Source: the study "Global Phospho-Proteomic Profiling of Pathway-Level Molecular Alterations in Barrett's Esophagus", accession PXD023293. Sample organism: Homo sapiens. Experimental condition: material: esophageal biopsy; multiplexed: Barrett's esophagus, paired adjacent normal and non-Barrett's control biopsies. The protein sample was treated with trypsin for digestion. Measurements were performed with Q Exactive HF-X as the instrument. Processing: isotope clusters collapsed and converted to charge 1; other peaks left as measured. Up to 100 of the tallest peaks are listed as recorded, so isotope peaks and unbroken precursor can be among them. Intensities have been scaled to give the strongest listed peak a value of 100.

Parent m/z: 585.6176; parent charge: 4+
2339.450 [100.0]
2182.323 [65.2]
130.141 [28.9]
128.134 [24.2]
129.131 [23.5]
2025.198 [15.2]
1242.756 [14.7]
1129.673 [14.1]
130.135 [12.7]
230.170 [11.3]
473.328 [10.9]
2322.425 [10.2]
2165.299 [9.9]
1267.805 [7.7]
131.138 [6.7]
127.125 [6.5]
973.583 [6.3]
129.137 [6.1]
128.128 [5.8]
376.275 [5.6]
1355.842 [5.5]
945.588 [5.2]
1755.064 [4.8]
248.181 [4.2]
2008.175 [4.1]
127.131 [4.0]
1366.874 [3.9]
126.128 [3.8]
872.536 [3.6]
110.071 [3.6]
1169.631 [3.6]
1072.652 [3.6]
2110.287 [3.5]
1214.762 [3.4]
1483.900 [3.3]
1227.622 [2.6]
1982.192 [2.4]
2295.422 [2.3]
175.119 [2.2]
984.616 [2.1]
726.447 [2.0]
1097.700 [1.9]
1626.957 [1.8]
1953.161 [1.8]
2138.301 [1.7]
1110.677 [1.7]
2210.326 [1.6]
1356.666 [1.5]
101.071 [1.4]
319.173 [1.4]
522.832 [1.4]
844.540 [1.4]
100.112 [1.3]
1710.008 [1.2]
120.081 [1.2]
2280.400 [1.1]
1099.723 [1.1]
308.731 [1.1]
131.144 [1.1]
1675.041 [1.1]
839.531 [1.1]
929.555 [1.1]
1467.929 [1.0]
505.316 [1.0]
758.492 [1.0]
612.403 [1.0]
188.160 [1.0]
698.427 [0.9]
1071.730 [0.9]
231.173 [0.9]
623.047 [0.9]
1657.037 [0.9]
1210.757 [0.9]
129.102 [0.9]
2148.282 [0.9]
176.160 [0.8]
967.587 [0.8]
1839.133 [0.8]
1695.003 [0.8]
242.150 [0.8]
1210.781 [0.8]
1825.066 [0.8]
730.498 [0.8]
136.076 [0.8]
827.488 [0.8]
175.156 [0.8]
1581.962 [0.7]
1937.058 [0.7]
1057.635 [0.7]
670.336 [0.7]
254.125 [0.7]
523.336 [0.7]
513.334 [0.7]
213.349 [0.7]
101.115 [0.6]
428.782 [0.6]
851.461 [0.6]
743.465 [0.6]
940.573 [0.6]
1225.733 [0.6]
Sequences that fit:
  (+229.16)-GK(+229.16)NNTVGLIQLNRPK(+229.16) [almost certain, 99%]
Mods: a TMT 6/10/11-plex tag on the N-terminus, a TMT 6/10/11-plex tag on K2 and a TMT 6/10/11-plex tag on K15 | Molecular formula: C95[13C]12H186N27[15N]3O27 | Monoisotopic mass: 2338.4417 Da | Bond coverage: 10 of 14 | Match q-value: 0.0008 | Protein match: Enoyl-CoA hydratase, mitochondrial (ECHS1, P30084) | Protein positions: 42-56 | Neutral mass: 2338.441 Da | Residues whose order the peaks leave open: G1-N3, L11-R13
Ion assignments:
2339.450,precursor
130.141,tag reporter
128.134,tag reporter
129.131,tag reporter
1242.756,b8
1129.673,b7
130.135,tag reporter
230.170,tag ion
473.328,y2
1267.805,y9
131.138,tag reporter
127.125,tag reporter
973.583,b5
129.137,tag reporter
128.128,tag reporter
376.275,y1
1355.842,b9
945.588,a5
127.131,tag reporter
1366.874,y10
126.128,tag reporter
872.536,b4
1072.652,b6
1214.762,a8
1483.900,b10
984.616,y6
726.447,y4-NH3
1097.700,y7
101.071,immonium Q
844.540,a4
131.144,tag reporter
839.531,y5-NH3
1467.929,y11
758.492,b3
612.403,y3-NH3
231.173,tag ion isotope
623.047,b13+++
967.587,y6-NH3
1210.781,y8
730.498,a3
1581.962,y12
428.782,y5++
1225.733,b8-NH3